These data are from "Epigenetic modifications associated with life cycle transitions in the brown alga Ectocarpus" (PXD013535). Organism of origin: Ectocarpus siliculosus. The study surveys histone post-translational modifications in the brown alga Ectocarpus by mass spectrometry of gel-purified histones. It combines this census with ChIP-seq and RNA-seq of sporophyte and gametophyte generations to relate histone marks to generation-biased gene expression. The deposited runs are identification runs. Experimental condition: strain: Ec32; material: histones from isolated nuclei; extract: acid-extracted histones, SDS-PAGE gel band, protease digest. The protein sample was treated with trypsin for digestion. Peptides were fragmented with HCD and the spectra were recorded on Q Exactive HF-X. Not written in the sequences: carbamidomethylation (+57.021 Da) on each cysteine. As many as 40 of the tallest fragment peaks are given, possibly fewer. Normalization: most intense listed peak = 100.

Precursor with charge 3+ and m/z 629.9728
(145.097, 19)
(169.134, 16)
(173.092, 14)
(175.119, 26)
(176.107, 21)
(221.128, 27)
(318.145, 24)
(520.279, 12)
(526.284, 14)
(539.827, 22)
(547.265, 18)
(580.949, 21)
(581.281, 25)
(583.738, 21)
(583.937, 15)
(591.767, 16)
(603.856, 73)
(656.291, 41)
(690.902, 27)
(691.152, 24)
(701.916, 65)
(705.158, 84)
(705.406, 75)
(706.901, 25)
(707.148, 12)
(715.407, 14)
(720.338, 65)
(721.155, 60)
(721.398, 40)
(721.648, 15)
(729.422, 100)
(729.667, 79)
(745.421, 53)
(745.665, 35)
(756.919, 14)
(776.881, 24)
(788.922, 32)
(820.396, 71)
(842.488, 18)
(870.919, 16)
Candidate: FTSIKEEADRFSAACR, fairly confident, 90%
Monoisotopic mass: 1886.8945 Da | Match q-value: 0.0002 | Species: Ectocarpus siliculosus | Precursor neutral mass: 1886.897 Da | Order not shown by the fragments: E7-C15
Peaks accounted for:
| m/z | ion |
|---|---|
| 175.119 | y(1) |
| 221.128 | a(2) |
| 318.145 | b(3)-18 |
| 547.265 | y(14)^3 |
| 580.949 | y(15)^3 |
| 581.281 | y(15)^3+i |
| 591.767 | y(10)^2 |
| 656.291 | y(11)^2 |
| 720.338 | y(12)^2 |
| 776.881 | y(13)^2 |
| 820.396 | y(14)^2 |
| 870.919 | y(15)^2 |